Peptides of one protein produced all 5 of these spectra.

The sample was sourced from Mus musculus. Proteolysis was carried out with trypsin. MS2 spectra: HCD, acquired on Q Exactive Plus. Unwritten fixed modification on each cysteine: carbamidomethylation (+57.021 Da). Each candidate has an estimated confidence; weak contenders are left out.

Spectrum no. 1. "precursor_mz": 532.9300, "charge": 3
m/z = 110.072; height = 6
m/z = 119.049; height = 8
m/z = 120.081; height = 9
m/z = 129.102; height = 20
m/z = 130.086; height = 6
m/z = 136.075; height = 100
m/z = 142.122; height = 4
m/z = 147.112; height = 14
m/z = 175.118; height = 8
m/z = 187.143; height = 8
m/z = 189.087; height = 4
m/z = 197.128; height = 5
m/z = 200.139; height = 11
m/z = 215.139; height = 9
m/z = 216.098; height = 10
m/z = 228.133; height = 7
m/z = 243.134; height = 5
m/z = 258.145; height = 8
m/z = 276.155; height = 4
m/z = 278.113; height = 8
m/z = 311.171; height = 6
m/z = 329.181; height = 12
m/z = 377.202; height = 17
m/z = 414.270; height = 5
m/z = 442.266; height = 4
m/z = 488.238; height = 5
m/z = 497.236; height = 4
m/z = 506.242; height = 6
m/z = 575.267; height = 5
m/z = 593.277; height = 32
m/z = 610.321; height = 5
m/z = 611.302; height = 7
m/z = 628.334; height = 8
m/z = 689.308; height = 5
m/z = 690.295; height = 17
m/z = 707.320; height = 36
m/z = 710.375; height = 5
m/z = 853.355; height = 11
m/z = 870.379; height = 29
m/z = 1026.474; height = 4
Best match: LTNLEGVYNSETEK (confidence 99%)
Peak annotations: 129.102 y1-18, 130.086 y1-17, 136.075 immonium Y, 147.112 y1, 187.143 a2, 197.128 b2-18, 200.139 NL-28 internal, 215.139 b2, 216.098 TN internal, 228.133 NL internal, 243.134 LE internal, 258.145 y2-18, 276.155 y2, 278.113 YN internal, 311.171 b3-18, 329.181 b3, 377.202 y3, 414.270 a4, 442.266 b4, 488.238 y4-18, 506.242 y4, 575.267 y5-18, 593.277 y5, 610.321 b6-18, 611.302 b6-17, 628.334 b6, 689.308 y6-18, 690.295 y6-17, 707.320 y6, 710.375 b7-17, 853.355 y7-17, 870.379 y7, 1026.474 y9

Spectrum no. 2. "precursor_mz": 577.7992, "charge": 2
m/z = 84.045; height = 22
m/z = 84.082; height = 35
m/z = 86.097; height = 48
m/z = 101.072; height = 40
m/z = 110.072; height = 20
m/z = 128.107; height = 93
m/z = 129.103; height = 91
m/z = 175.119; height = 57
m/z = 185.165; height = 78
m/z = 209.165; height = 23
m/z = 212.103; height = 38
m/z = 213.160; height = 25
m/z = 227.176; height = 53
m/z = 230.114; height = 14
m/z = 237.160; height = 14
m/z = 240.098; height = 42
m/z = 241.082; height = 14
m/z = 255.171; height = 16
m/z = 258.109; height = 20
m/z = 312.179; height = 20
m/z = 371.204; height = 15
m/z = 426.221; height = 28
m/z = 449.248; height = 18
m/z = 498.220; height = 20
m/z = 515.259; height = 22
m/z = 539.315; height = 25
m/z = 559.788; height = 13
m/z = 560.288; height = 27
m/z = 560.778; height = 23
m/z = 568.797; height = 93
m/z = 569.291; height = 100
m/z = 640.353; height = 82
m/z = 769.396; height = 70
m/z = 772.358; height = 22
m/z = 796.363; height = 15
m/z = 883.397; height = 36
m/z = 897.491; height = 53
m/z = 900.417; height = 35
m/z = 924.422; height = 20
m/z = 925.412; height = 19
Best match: QEKETLNHR (confidence 99%)
Peak annotations: 84.045 immonium E-18, 84.082 immonium K-17, 86.097 immonium L/I, 101.072 a1, 110.072 immonium H, 175.119 y1, 230.114 a2, 240.098 b2-18, 241.082 b2-17, 258.109 b2, 312.179 y2, 426.221 y3, 449.248 y7^2, 498.220 b4-17, 568.797 parent-18^2, 569.291 parent-17^2, 640.353 y5, 769.396 y6, 897.491 y7

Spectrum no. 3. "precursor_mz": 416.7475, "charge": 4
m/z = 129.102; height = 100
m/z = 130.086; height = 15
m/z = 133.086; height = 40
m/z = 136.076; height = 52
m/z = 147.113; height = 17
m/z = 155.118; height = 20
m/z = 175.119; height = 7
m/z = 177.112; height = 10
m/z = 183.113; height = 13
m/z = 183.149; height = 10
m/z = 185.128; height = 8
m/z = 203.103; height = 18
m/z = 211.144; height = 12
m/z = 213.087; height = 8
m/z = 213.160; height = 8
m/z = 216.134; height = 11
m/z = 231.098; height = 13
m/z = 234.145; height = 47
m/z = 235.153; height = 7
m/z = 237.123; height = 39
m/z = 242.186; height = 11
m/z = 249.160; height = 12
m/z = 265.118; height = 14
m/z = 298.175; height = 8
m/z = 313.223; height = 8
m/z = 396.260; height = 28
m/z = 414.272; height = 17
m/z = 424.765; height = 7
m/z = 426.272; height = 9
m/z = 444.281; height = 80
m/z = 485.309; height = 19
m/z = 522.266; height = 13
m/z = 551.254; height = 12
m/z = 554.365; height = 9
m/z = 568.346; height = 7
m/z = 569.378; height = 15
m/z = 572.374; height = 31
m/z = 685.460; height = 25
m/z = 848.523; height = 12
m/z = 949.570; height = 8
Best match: KLATATETYIKPISK (confidence 99%)
Peak annotations: 129.102 y1-18, 130.086 y1-17, 136.076 immonium Y, 147.113 y1, 183.149 PI-28 internal, 185.128 LA internal, 203.103 TE-28 internal, 211.144 PI internal, 213.087 TE-18 internal, 216.134 y2-18, 231.098 TE internal, 234.145 y2, 237.123 TY-28 internal, 242.186 b2, 265.118 TY internal, 298.175 PIS internal, 313.223 b3, 396.260 b4-18, 414.272 b4, 424.765 y7^2, 426.272 y4-18, 444.281 y4, 485.309 b5, 554.365 y5-18, 568.346 b6-18, 572.374 y5, 685.460 y6, 848.523 y7, 949.570 y8

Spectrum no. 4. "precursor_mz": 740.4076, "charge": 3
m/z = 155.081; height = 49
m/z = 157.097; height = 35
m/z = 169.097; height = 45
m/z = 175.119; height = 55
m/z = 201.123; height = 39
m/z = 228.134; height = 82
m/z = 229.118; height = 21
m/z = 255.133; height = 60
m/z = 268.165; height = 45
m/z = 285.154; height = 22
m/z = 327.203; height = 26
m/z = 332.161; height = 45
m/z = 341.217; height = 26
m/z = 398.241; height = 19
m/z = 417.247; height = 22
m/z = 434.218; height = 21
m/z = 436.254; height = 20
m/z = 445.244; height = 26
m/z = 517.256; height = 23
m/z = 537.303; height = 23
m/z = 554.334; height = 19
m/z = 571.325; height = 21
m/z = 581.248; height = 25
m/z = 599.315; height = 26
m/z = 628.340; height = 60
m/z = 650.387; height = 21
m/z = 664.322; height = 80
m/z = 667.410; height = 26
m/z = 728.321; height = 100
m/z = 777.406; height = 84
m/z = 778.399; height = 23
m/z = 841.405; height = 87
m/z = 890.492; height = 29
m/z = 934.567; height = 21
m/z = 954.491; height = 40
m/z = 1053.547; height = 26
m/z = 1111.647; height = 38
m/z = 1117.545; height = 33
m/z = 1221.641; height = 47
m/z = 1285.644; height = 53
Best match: GVAVNLIPGLPAYILFM[Oxidation]CVR (confidence 99%)
Peak annotations: 155.081 PG internal, 157.097 b2, 169.097 PA internal, 175.119 y1, 228.134 b3, 268.165 IPG internal, 285.154 AVN internal, 327.203 b4, 332.161 PAY internal, 341.217 NLI internal, 398.241 AVNL internal, 434.218 y3, 436.254 PGLPA internal, 445.244 LPAY internal, 517.256 y4-64, 537.303 b6-17, 554.334 b6, 581.248 y4, 599.315 PGLPAY internal, 650.387 b7-17, 664.322 y5-64, 667.410 b7, 728.321 y5, 777.406 y6-64, 841.405 y6, 890.492 y7-64, 934.567 b10, 954.491 y7, 1053.547 y8-64, 1117.545 y8, 1221.641 y10-64, 1285.644 y10

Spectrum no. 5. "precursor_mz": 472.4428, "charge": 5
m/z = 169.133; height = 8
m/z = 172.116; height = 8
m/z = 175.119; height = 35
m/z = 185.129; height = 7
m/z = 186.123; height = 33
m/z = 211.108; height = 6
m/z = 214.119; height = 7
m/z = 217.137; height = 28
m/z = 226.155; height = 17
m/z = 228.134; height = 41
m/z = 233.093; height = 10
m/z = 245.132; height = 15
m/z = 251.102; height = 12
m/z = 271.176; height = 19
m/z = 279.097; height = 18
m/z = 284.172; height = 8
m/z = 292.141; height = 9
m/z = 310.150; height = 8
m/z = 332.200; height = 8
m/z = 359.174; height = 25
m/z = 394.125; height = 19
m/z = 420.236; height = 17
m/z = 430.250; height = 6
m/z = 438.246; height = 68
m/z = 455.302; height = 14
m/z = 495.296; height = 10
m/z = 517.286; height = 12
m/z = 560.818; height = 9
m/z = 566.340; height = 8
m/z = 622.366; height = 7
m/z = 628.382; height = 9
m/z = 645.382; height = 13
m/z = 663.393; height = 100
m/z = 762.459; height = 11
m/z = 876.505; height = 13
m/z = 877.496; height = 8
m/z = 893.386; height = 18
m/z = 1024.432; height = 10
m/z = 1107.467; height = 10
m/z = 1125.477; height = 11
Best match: YDDLKEEMTLMLNVPKPGHK (confidence 99%)
Peak annotations: 186.123 NV-28 internal, 214.119 NV internal, 217.137 LM-28 internal, 226.155 PK internal, 228.134 LN internal, 245.132 LM internal, 251.102 a2, 279.097 b2, 284.172 y2, 292.141 PGH internal, 332.200 y6^2, 359.174 MLN internal, 394.125 b3, 420.236 y4-18, 438.246 y4, 495.296 y9^2, 517.286 PKPGH internal, 560.818 y10^2, 566.340 y5, 663.393 y6, 762.459 y7, 876.505 y8, 893.386 b7, 1024.432 b8, 1107.467 b9-18, 1125.477 b9

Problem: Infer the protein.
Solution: Unconventional myosin-Va (Myo5a, Q99104).